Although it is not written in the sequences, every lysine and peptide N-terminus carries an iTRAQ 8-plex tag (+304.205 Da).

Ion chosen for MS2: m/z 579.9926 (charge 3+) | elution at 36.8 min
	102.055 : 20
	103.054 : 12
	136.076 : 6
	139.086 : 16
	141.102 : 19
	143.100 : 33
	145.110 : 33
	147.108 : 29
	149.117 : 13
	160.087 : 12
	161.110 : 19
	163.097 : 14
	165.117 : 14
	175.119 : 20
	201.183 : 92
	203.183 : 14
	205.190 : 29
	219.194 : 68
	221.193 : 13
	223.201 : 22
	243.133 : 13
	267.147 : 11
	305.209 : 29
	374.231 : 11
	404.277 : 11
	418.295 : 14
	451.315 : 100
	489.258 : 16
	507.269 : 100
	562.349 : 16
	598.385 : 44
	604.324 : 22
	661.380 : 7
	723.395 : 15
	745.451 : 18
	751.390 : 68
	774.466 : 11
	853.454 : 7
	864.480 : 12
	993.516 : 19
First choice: SDPFLEFFK (firm)
Modified residues: only the fixed ones
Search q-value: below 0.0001
Species: Acanthochromis polyacanthus
Observed mass: 1736.956 Da
Fragment annotation:
  102.055 immonium E
  305.209 tag ion
  451.315 y1
  489.258 b2-H2O
  507.269 b2
  598.385 y2
  604.324 b3
  723.395 a4
  745.451 y3
  751.390 b4
  864.480 b5
  993.516 b6

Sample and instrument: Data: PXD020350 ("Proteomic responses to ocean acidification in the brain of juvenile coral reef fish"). The sample originates from Acanthochromis polyacanthus. Recorded for this sample: material: whole brain; time: juvenile, 5 weeks old; extract: protein, tryptic peptides, SCX fractionated; mixed channels: control and elevated CO2 (short-term, long-term, inter-generational) for sensitive and tolerant parental phenotypes. Protein cleavage by trypsin. Spectra from Q Exactive HF.